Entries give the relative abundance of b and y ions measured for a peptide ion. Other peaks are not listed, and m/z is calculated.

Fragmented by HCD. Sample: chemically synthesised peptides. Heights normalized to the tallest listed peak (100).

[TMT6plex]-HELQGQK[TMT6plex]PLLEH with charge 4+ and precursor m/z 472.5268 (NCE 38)
<pre>
156.077,"90" "y1"
184.118,"10" "b1²⁺"
248.639,"27" "b2²⁺"
285.119,"18" "y2"
304.674,"4" "y5²⁺"
305.182,"14" "b3²⁺"
367.229,"83" "b1"
369.211,"10" "b4²⁺"
397.722,"10" "b5²⁺"
398.203,"12" "y3"
426.917,"1" "y9³⁺"
427.256,"11" "b7³⁺"
461.751,"1" "b6²⁺"
483.303,"7" "y6²⁺"
496.272,"100" "b2"
511.287,"5" "y4"
575.843,"8" "y8²⁺"
608.340,"15" "y5"
609.356,"35" "b3"
639.872,"2" "y9²⁺"
640.380,"12" "b7²⁺"
737.414,"4" "b4"
745.448,"2" "b9²⁺"
794.436,"3" "b5"
922.494,"2" "b6"
</pre>

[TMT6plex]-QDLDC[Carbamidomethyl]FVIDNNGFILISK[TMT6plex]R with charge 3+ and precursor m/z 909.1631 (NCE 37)
<pre>
120.081,"76" "F immonium"
175.119,"33" "y1"
266.692,"2" "y2²⁺"
310.208,"3" "y3²⁺"
358.229,"29" "b1"
366.750,"3" "y4²⁺"
423.292,"3" "y5²⁺"
473.256,"83" "b2"
479.834,"5" "y6²⁺"
532.377,"6" "y2"
581.879,"7" "y8²⁺"
586.340,"28" "b3"
619.409,"20" "y3"
638.901,"6" "y9²⁺"
695.922,"19" "y10²⁺"
701.367,"100" "b4"
732.493,"21" "y4"
753.435,"4" "y11²⁺"
809.978,"4" "y12²⁺"
845.577,"30" "y5"
859.512,"3" "y13²⁺"
861.397,"82" "b5"
958.661,"21" "y6"
1008.466,"81" "b6"
1013.061,"2" "y15²⁺"
1105.729,"8" "y7"
1107.534,"47" "b7"
1162.751,"18" "y8"
1220.618,"12" "b8"
1276.185,"2" "b18²⁺"
1335.645,"13" "b9"
1390.837,"19" "y10"
1449.688,"2" "b10"
1505.864,"16" "y11"
1618.948,"9" "y12"
1718.016,"2" "y13"
</pre>

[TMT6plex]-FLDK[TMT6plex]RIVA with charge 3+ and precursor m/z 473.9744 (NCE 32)
<pre>
189.123,"3" "y2"
377.239,"6" "b1"
408.287,"100" "y5²⁺"
465.800,"1" "y6²⁺"
481.807,"7" "b4²⁺"
490.323,"6" "b2"
522.342,"3" "y7²⁺"
605.350,"42" "b3"
</pre>

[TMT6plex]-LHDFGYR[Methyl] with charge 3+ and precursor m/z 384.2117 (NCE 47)
<pre>
189.135,"52" "y1"
240.660,"10" "b2²⁺"
343.254,"100" "b1"
352.198,"6" "y2"
409.219,"18" "y3"
480.313,"5" "b2"
556.288,"8" "y4"
595.340,"2" "b3"
671.315,"2" "y5"
</pre>

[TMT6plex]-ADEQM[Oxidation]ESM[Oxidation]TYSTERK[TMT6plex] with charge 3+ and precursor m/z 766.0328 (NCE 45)
<pre>
266.692,"23" "y2²⁺"
301.207,"26" "b1"
331.213,"19" "y3²⁺"
376.276,"53" "y1"
381.737,"13" "y4²⁺"
416.234,"100" "b2"
425.253,"6" "y5²⁺"
506.785,"46" "y6²⁺"
532.377,"9" "y2"
545.277,"66" "b3"
557.309,"12" "y7²⁺"
673.335,"72" "b4"
674.342,"21" "y9²⁺"
762.467,"5" "y4"
820.371,"7" "b5"
849.499,"12" "y5"
949.413,"3" "b6"
1012.562,"12" "y6"
1113.610,"9" "y7"
</pre>

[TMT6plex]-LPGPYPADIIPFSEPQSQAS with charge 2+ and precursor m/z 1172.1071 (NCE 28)
<pre>
305.146,"2" "y3"
343.254,"20" "b1"
392.178,"4" "y4"
497.328,"2" "b3"
617.289,"76" "y6"
746.332,"3" "y7"
757.445,"16" "b5"
833.364,"2" "y8"
1040.561,"15" "b8"
1077.485,"55" "y10"
1153.646,"20" "b9"
1190.569,"4" "y11"
1266.729,"100" "b10"
1510.851,"5" "b12"
1597.883,"3" "b13"
1726.925,"14" "b14"
</pre>

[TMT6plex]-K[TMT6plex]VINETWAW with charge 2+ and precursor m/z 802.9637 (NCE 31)
<pre>
205.097,"11" "y1"
276.134,"10" "y2"
457.315,"6" "b4²⁺"
462.214,"2" "y3"
521.837,"35" "b5²⁺"
572.361,"100" "b6²⁺"
587.428,"7" "b1"
665.400,"72" "b7²⁺"
686.497,"6" "b2"
700.919,"74" "b8²⁺"
799.581,"9" "b3"
913.624,"6" "b4"
1042.666,"18" "b5"
1143.714,"32" "b6"
1329.793,"7" "b7"
1400.830,"4" "b8"
</pre>

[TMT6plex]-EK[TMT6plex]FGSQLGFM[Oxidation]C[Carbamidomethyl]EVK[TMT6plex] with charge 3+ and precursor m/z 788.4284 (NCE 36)
<pre>
358.739,"6" "b2²⁺"
359.213,"9" "b1"
376.276,"69" "y1"
382.712,"3" "y4²⁺"
432.273,"7" "b3²⁺"
456.230,"4" "y5²⁺"
460.784,"10" "b4²⁺"
475.344,"50" "y2"
504.300,"22" "b5²⁺"
568.329,"100" "b6²⁺"
604.387,"33" "y3"
624.871,"50" "b7²⁺"
653.382,"92" "b8²⁺"
716.471,"7" "b2"
726.916,"43" "b9²⁺"
764.417,"52" "y4"
800.434,"7" "b10²⁺"
863.539,"5" "b3"
880.449,"2" "b11²⁺"
911.453,"7" "y5"
920.561,"5" "b4"
944.971,"4" "b12²⁺"
1003.036,"1" "y13²⁺"
1007.593,"10" "b5"
1058.521,"3" "y6"
1115.543,"10" "y7"
1135.651,"21" "b6"
1228.627,"3" "y8"
1248.735,"10" "b7"
1305.757,"13" "b8"
1452.825,"6" "b9"
1988.002,"3" "b13"
</pre>

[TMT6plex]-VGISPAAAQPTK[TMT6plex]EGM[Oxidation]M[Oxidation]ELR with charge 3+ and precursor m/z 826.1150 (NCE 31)
<pre>
175.119,"54" "y1"
288.203,"100" "y2"
329.239,"92" "b1"
386.260,"29" "b2"
417.246,"8" "y3"
499.344,"73" "b3"
564.281,"5" "y4"
586.376,"91" "b4"
627.823,"5" "y8²⁺"
726.873,"64" "y10²⁺"
754.466,"55" "b6"
768.338,"15" "y6"
825.503,"60" "b7"
855.004,"71" "b13²⁺"
883.514,"11" "b14²⁺"
896.540,"75" "b8"
897.380,"8" "y7"
945.984,"35" "y15²⁺"
989.500,"27" "y16²⁺"
1024.599,"82" "b9"
1046.042,"6" "y17²⁺"
1074.553,"47" "y18²⁺"
1095.071,"33" "b17²⁺"
1151.613,"22" "b18²⁺"
1222.699,"6" "b11"
1452.739,"31" "y10"
</pre>

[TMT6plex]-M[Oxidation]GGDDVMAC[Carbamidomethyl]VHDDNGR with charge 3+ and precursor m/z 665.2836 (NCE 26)
<pre>
175.119,"20" "y1"
346.183,"44" "y3"
357.152,"53" "y6²⁺"
406.686,"20" "y7²⁺"
461.210,"19" "y4"
486.701,"27" "y8²⁺"
522.220,"36" "y9²⁺"
576.237,"44" "y5"
587.740,"23" "y10²⁺"
637.274,"24" "y11²⁺"
709.807,"24" "b11²⁺"
713.296,"100" "y6"
721.302,"49" "b5"
767.320,"13" "b12²⁺"
812.365,"35" "y7"
820.371,"77" "b6"
824.834,"29" "b13²⁺"
951.411,"32" "b7"
972.395,"40" "y8"
1022.448,"26" "b8"
1043.432,"36" "y9"
1174.473,"12" "y10"
1182.479,"11" "b9"
1281.547,"12" "b10"
</pre>